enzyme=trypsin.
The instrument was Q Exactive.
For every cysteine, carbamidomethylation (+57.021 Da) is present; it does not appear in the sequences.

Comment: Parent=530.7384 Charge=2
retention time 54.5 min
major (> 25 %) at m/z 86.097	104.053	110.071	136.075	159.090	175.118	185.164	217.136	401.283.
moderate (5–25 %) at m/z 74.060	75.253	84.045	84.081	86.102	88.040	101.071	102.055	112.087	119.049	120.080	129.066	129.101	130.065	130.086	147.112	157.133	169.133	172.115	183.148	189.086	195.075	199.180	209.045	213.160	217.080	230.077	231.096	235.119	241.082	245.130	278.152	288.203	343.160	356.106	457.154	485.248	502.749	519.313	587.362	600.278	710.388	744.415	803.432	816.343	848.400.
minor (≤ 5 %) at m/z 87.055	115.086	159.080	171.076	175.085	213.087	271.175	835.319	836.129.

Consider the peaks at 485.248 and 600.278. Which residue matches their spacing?
Taking the difference yields 115.030, in agreement with aspartate (D), residue mass 115.027.

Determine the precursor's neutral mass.
Applying (m/z − 1.00728) × 2 yields 1059.462 Da.

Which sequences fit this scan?
MLTDDFYR
Match confidence: probable, 90%

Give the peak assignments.
74.06 -> Imm-T, 86.10 -> Imm-L/I, 88.04 -> Imm-D, 104.05 -> Imm-M, 112.09 -> Imm-R-NH3, 120.08 -> Imm-F, 136.08 -> Imm-Y, 175.12 -> y1, 217.14 -> a2, 245.13 -> b2, 485.25 -> y3, 600.28 -> y4, 816.34 -> y6